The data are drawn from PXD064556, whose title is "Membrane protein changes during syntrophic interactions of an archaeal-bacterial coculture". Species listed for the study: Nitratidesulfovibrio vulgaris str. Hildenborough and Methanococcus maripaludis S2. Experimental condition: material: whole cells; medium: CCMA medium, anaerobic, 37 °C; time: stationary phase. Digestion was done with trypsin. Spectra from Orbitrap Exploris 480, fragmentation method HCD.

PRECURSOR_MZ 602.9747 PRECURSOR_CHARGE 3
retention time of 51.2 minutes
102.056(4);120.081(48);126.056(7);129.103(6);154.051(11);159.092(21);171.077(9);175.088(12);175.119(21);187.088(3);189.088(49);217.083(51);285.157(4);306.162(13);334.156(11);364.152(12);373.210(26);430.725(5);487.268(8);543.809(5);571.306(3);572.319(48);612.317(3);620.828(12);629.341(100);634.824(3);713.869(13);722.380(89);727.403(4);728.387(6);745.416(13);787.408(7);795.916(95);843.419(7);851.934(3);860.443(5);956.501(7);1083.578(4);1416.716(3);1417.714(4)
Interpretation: SEFWNGLLDWIRDR, probability 0.99
Modifications: none
Elemental formula: C83H119N23O23
Precursor mass error: +9.6 ppm
Share of listed intensity explained: 90%
Backbone bonds with an ion: 9 of 13
From protein: Cytokinin riboside 5'-monophosphate phosphoribohydrolase (DVU_1529, Q72BV5)
Residues: 171-184
Species: Nitratidesulfovibrio vulgaris
Measured neutral mass: 1805.902 Da
Stretches of unproven order: S1-E2, W10-D13
Interpreted peaks: 102.056 Imm-E; 120.081 Imm-F; 159.092 Imm-W; 175.119 y1; 189.088 a2; 217.083 b2; 285.157 int(NGL); 306.162 int(FW-CO); 334.156 int(FW); 364.152 b3; 373.210 y5++; 430.725 y6++; 487.268 y7++; 543.809 y8++; 572.319 y9++; 620.828 y10-NH3++; 629.341 y10++; 713.869 y11-NH3++; 722.380 y11++; 727.403 y5-H2O; 728.387 y5-NH3; 745.416 y5; 787.408 y12-NH3++; 795.916 y12++; 843.419 y6-NH3; 860.443 y6; 956.501 y7-NH3